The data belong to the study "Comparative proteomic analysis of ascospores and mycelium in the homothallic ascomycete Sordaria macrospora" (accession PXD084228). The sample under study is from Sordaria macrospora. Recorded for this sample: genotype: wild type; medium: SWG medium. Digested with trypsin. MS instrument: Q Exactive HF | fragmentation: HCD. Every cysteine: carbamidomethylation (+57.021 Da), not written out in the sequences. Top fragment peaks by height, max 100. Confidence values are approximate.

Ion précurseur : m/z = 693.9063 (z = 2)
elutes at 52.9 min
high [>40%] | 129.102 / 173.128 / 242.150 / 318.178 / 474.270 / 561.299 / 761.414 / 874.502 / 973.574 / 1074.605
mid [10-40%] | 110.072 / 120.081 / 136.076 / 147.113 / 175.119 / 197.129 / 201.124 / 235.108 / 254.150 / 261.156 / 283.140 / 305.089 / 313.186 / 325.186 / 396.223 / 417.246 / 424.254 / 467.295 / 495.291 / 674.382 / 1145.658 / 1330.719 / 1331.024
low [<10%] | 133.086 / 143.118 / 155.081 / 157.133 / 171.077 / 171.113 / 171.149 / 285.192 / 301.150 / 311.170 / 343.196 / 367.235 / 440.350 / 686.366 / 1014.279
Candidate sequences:
- AGLATVLSISGVGNK - 99%
Modifications: none; Precursor error: +7.4 ppm; Taxon: Sordaria macrospora; Residues the ladder does not order: A1-L3
Assignments: {"129.102": "y1-H2O", "143.118": "int. GL-CO", "147.113": "y1", "171.113": "int. GL", "173.128": "int. TV-CO", "201.124": "int. TV", "242.150": "b3", "261.156": "y2", "285.192": "a4", "301.150": "y3-NH3", "313.186": "b4", "318.178": "y3", "343.196": "int. GLAT", "396.223": "b5-H2O", "417.246": "y4", "474.270": "y5", "495.291": "b6-H2O", "561.299": "y6", "674.382": "y7", "761.414": "y8", "874.502": "y9", "973.574": "y10", "1074.605": "y11", "1145.658": "y12"}